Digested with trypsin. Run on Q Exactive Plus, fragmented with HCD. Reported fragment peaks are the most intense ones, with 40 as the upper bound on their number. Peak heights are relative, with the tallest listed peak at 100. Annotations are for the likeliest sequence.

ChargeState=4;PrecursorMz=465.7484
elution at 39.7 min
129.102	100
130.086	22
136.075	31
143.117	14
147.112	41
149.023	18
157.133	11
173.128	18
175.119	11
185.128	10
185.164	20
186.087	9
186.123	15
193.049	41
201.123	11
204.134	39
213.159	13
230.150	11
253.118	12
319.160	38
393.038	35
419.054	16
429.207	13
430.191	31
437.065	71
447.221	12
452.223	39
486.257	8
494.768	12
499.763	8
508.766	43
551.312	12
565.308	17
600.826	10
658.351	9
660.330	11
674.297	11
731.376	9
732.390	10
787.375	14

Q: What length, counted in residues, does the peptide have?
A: A total of 17 residues.

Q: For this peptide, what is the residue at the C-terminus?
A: K, lysine.

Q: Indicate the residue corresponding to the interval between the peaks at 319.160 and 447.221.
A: With a residue mass of 128.059, glutamine (Q) matches the gap of 128.061.

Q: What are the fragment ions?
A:
| m/z | ion |
|---|---|
| 147.112 | y1 +K |
| 204.134 | y2 +G |
| 319.160 | y3 +D |
| 447.221 | y4 +Q |
| 660.330 | y6 +NV |
| 230.150 | b2 +TK |
| 452.223 | b8 2+ |
| 508.766 | b9 2+ +L |
| 565.308 | b10 2+ +L |
| 600.826 | b11 2+ +A |
| 129.102 | y1-H2O |
| 130.086 | y1-NH3 |
| 186.123 | y2-H2O |
| 429.207 | y4-H2O |
| 430.191 | y4-NH3 |
| 499.763 | b9-H2O 2+ |

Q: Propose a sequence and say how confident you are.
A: TKDGHHVQLLANVQDGK
Confidence in the match: 99%

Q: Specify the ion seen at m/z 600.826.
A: The ion at m/z 600.826 is b11 2+, corresponding to the first 11 residues (TKDGHHVQLLA), charge 2+.

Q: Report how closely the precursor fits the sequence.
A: From the calculated m/z, 465.7485, an error of -0.2 ppm follows.

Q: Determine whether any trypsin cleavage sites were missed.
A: After K2; 1 in total.

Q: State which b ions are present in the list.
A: b2, b8, b9, b10 and b11.